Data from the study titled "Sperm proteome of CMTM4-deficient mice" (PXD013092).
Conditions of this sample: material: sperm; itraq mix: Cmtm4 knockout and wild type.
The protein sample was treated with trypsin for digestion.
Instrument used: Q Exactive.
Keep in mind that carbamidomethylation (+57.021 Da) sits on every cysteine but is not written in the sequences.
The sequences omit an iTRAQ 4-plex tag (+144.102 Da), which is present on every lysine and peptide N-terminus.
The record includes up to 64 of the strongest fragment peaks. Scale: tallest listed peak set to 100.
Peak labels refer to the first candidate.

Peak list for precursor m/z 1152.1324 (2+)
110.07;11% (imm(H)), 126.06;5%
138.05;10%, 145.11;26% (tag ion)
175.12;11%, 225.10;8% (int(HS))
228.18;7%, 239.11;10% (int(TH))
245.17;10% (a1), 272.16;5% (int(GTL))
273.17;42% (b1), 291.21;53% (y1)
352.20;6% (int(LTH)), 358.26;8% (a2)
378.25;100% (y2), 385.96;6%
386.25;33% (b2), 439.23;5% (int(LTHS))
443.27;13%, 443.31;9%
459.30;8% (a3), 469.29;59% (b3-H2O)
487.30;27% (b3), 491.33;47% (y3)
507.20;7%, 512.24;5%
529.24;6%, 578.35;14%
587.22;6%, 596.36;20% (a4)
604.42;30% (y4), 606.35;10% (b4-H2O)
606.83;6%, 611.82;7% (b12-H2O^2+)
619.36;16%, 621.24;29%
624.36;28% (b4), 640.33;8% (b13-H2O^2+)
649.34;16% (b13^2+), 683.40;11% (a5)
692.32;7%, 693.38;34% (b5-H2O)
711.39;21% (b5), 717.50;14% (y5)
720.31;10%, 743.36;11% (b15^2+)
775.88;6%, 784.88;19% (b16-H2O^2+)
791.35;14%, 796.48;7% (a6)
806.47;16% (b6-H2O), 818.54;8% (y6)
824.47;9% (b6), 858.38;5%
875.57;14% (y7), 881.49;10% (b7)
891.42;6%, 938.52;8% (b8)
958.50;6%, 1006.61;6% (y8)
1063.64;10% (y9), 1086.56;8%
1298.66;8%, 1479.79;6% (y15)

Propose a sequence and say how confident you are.
  QLTHSLGGGTGSGMGTLLISK - 0.99

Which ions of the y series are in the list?
y1, y2, y3, y4, y5, y6, y7, y8, y9 and y15.